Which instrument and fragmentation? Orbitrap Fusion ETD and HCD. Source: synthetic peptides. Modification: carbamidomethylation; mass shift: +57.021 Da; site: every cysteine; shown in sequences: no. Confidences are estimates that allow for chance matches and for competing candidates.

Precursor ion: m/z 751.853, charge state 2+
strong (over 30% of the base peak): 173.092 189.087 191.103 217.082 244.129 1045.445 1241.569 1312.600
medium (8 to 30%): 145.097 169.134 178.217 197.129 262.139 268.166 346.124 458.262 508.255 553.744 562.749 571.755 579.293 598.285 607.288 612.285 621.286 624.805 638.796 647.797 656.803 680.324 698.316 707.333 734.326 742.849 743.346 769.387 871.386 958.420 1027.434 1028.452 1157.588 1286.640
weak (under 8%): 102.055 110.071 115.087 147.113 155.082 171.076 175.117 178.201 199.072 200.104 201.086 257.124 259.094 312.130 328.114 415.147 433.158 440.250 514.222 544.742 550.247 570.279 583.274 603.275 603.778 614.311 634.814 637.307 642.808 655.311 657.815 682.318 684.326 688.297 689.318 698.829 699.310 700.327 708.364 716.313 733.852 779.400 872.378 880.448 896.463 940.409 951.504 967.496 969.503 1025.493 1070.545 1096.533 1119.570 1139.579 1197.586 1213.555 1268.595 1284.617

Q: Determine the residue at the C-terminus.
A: It is alanine (A).

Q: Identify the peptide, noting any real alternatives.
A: SEESTTVHSSPVATA
Chance of being right: 99%

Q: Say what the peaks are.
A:
| m/z | ion |
|---|---|
| 102.06 | imm(E) |
| 110.07 | imm(H) |
| 169.13 | internal PV-CO |
| 173.09 | y2-H2O |
| 189.09 | a2 |
| 191.10 | y2 |
| 197.13 | internal PV |
| 199.07 | b2-H2O |
| 217.08 | b2 |
| 244.13 | y3-H2O |
| 259.09 | internal EE |
| 262.14 | y3 |
| 268.17 | internal PVA |
| 312.13 | internal HSS |
| 328.11 | b3-H2O |
| 346.12 | b3 |
| 415.15 | b4-H2O |
| 433.16 | b4 |
| 440.25 | y5-H2O |
| 458.26 | y5 |
| 514.22 | b10-H2O^2 |
| 562.75 | b11-H2O^2 |
| 570.28 | y12-H2O^2 |
| 571.76 | b11^2 |
| 579.29 | y12^2 |
| 612.29 | b12-H2O^2 |
| 614.31 | y7-H2O |
| 621.29 | b12^2 |
| 634.81 | y13-H2O^2 |
| 647.80 | b13-H2O^2 |
| 656.80 | b13^2 |
| 698.32 | b14-H2O^2 |
| 698.83 | b14-H2O^2 iso1 |
| 707.33 | b14^2 |
| 716.31 | b7-H2O |
| 734.33 | b7 |
| 742.85 | precursor-H2O^2 |
| 743.35 | precursor-NH3^2 |
| 769.39 | y8 |
| 871.39 | b8 |
| 872.38 | b8 iso1 |
| 940.41 | b9-H2O |
| 951.50 | y10-H2O |
| 958.42 | b9 |
| 969.50 | y10 |
| 1027.43 | b10-H2O |
| 1028.45 | b10-H2O iso1 |
| 1045.45 | b10 |
| 1070.55 | y11 |
| 1139.58 | y12-H2O |
| 1157.59 | y12 |
| 1241.57 | b12 |
| 1268.60 | y13-H2O |
| 1284.62 | a13 |
| 1286.64 | y13 |
| 1312.60 | b13 |